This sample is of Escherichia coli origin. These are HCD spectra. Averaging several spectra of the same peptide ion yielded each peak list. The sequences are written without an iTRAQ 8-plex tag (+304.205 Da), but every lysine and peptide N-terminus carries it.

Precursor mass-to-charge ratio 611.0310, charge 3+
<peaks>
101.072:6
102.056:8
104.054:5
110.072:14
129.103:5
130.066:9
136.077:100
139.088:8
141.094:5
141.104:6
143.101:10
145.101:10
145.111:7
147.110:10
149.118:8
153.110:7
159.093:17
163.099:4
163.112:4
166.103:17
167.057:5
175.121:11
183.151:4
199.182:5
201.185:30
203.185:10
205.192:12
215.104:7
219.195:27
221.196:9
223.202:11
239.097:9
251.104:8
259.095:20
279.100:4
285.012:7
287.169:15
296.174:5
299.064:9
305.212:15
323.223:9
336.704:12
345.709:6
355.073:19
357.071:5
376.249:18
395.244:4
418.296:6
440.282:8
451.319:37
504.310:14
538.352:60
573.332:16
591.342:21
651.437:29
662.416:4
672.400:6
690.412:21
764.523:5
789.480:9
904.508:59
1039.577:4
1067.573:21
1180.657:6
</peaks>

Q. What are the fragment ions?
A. 451.319: y1 | 538.352: y2 | 651.437: y3 | 764.523: y4 | 376.249: b1 | 504.310: b2 | 591.342: b3 | 690.412: b4 | 789.480: b5 | 904.508: b6 | 1067.573: b7 | 1180.657: b8 | 573.332: b3-H2O | 672.400: b4-H2O | 662.416: a4 | 1039.577: a7 | 215.104: int. VD | 251.104: int. DY-CO | 279.100: int. DY | 101.072: Q immonium | 136.077: Y immonium | 305.212: tag ion

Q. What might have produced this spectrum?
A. AQSVVDYLISK
P(correct): 99%

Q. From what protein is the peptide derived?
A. Outer membrane protein A (ompA, P0A910), residues 278 to 288.

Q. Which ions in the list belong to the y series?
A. y1, y2, y3 and y4.

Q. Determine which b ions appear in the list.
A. b1, b2, b3, b4, b5, b6, b7 and b8.

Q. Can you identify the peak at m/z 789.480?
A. That peak, m/z 789.480, is b5: the first 5 residues (AQSVV), charge 1+.